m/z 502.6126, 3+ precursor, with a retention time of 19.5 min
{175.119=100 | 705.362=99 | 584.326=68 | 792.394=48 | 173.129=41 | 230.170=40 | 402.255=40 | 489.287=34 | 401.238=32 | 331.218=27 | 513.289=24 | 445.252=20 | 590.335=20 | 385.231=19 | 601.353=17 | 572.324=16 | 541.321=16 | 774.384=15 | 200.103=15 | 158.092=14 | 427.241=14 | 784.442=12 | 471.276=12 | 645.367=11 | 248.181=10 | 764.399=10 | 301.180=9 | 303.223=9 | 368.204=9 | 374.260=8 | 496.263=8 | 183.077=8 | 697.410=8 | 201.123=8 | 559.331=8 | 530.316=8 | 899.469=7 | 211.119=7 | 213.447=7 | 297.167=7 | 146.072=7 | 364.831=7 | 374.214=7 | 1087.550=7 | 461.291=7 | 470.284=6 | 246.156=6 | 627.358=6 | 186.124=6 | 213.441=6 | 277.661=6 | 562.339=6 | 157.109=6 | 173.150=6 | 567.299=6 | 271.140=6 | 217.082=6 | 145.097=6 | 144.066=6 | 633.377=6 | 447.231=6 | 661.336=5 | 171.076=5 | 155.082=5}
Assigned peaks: y1+ +R = 175.12 | y4+ +QAR = 530.32 | y5+ +A = 601.35 | y5++ = 301.18 | y7++ +SI = 401.24 | b1+ +[+229.1629]-T = 331.22 | b2+ +A = 402.26 | b3+ +S = 489.29 | b4+ +T = 590.34 | b5+ +N[+0.9840] = 705.36 | b6+ +S = 792.39 | y1-H2O+ = 157.11 | y1-NH3+ = 158.09 | y3-NH3+ = 385.23 | y4-NH3+ = 513.29 | y5-NH3+ = 584.33 | y6-NH3+ = 697.41 | y7-NH3+ = 784.44 | y8-NH3+ = 899.47 | b3-H2O+ = 471.28 | b4-H2O+ = 572.32 | b6-H2O+ = 774.38 | b9-NH3+ = 1087.55 | a1+ = 303.22 | a2+ = 374.26 | a3+ = 461.29 | a4+ = 562.34 | a6+ = 764.40 | internal SI-CO = 173.13 | internal AQ = 200.10 | internal SI = 201.12 | internal TN[+0.9840] = 217.08 | internal AQA = 271.14 | internal AQAR = 427.24 | whole tag = 230.17
Possible sequences:
1. [+229.1629]-TASTN[+0.9840]SIAQARR (99%)
Formula: C58[13C]4H109N20[15N]O22
Theoretical neutral mass: 1504.8161 Da
Precursor mass error: -0.1 ppm
Share of listed intensity explained: 79%
Bond coverage: 9 of 11
Protein match: Guanine nucleotide-binding protein G(I)/G(S)/G(O) subunit gamma-12 (Gng12, Q9DAS9)
Location: 5-16
Species: Mus musculus
Precursor neutral mass: 1504.816 Da
Order not fixed by the main ion series: Q9-R11

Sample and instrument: The sample under study is from Mus musculus. Sample conditions: run type: fraction series; material: hippocampus; time: 12 months of age; extract: RIPA-insoluble fraction (8 M urea, 2% SDS); tmt mix: wild type and N40K transgenic; fraction: 30. Protease used: trypsin. Measured on Q Exactive HF (HCD).